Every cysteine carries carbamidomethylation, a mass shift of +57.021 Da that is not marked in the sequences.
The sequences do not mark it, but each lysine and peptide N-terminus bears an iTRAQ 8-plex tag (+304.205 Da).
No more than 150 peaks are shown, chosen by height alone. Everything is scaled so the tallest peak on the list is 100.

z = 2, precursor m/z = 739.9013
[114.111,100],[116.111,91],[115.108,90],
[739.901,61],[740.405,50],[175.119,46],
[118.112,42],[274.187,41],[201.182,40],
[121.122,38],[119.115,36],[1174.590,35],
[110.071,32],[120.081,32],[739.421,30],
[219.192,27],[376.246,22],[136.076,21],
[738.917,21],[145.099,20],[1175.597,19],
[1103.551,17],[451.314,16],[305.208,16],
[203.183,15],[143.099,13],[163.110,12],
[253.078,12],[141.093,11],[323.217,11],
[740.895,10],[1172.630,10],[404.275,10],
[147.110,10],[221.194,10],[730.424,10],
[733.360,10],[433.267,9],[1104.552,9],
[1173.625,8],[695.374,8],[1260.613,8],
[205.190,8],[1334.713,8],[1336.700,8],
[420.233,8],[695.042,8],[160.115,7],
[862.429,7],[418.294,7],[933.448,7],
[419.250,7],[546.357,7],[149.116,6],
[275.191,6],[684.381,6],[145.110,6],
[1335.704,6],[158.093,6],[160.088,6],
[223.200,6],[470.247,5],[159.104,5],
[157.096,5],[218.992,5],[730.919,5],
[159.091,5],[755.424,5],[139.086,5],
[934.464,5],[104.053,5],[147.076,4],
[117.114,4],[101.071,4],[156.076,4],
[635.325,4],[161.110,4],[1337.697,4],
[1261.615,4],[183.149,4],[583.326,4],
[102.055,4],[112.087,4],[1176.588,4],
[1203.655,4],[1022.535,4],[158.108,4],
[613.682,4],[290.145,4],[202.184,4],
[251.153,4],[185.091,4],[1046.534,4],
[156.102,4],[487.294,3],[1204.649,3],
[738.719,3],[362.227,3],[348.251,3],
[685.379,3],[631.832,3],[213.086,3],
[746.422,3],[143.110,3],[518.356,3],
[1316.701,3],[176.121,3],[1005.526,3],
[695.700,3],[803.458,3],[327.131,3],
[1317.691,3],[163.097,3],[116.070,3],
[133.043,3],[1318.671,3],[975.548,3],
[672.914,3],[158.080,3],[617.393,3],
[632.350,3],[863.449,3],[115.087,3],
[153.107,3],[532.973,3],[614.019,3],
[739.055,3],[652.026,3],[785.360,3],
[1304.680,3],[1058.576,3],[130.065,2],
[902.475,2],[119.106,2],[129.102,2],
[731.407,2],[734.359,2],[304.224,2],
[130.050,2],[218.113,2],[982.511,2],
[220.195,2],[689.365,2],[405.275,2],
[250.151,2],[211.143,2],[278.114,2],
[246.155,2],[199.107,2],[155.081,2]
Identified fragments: y1+ = 175.119; y2+ = 290.145; y7+ = 733.360; y9+ = 933.448; y10+ = 1046.534; y11+ = 1103.551; b1+ = 376.246; b2+ = 433.267; b3+ = 546.357; b4+ = 617.393; b5+ = 746.422; b6+ = 803.458; b8+ = 1005.526; b11+ = 1304.680; y1-NH3+ = 158.093; a1+ = 348.251; a3+ = 518.356; precursor++ = 739.901; immonium E = 102.055; immonium M = 104.053; immonium R-NH3 = 112.087; reporter ion = 114.111; reporter ion = 115.108; reporter ion = 116.111; reporter ion = 117.114; reporter ion = 118.112; reporter ion = 119.106; reporter ion = 119.115; reporter ion = 121.122; y1+ isotope = 176.121; y7+ isotope = 734.359; precursor++ isotope = 740.405; y11+ isotope = 1104.552
Top candidate: AGLAEGMALADR, high
Modified residues: only the fixed ones
Monoisotopic mass: 1477.7866 Da
Precursor error: +1.0 ppm
Share of listed intensity explained: 45%
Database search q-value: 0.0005
Protein match: Putative oxidoreductase GLYR1-like protein (C7M84_019180, A0A423SFH2)
Neutral mass: 1477.788 Da
Peptide ends: one end was not made by the enzyme
Order taken from the database: M7-A8, L9-A10

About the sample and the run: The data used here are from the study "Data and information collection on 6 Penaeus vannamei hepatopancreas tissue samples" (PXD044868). Origin (species): Penaeus vannamei. Experimental condition: material: hepatopancreas; treatment: white spot syndrome virus infection; time: 12 h post infection. Digestion was done with trypsin. Analysis was carried out on Q Exactive HF.